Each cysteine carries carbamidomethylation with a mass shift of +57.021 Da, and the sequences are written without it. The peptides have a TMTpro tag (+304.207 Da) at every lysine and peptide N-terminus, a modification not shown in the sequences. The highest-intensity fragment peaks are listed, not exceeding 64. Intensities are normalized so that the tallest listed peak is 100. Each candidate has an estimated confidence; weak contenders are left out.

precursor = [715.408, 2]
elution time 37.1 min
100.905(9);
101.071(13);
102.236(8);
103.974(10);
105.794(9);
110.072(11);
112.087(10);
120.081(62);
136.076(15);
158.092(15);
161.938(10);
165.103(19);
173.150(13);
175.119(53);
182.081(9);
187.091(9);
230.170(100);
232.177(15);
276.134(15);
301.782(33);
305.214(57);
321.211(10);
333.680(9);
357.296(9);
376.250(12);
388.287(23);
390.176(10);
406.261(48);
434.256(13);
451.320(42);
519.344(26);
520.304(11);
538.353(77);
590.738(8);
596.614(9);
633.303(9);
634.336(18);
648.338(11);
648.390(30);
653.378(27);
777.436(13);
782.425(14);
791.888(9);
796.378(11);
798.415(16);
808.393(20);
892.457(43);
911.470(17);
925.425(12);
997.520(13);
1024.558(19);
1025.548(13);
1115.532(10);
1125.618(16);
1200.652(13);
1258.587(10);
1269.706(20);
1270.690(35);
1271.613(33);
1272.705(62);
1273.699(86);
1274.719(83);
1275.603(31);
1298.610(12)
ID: TLEEDSK
Confidence: 0.99
PTMs: only the fixed ones | Elemental formula: C49[13C]14H106N10[15N]4O22 | Theoretical neutral mass: 1428.7957 Da | Intensity explained: 27% | Backbone bonds with an ion: 6 of 6 | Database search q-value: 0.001
Matched peaks:
m/z 538.35: y2
m/z 305.21: cleaved tag
m/z 406.26: b1
m/z 892.46: b5
m/z 451.32: y1
m/z 648.39: b3
m/z 653.38: y3
m/z 519.34: b2
m/z 1024.56: y6
m/z 911.47: y5
m/z 782.43: y4
m/z 777.44: b4

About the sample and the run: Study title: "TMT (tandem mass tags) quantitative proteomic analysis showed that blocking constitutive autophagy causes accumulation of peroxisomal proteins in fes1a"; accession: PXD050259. This sample is of Arabidopsis thaliana origin. Conditions of this sample: material: seedlings; medium: MS solid medium. Digestion protease: trypsin. The fragmentation method was HCD, and the measurements were made on Q Exactive HF.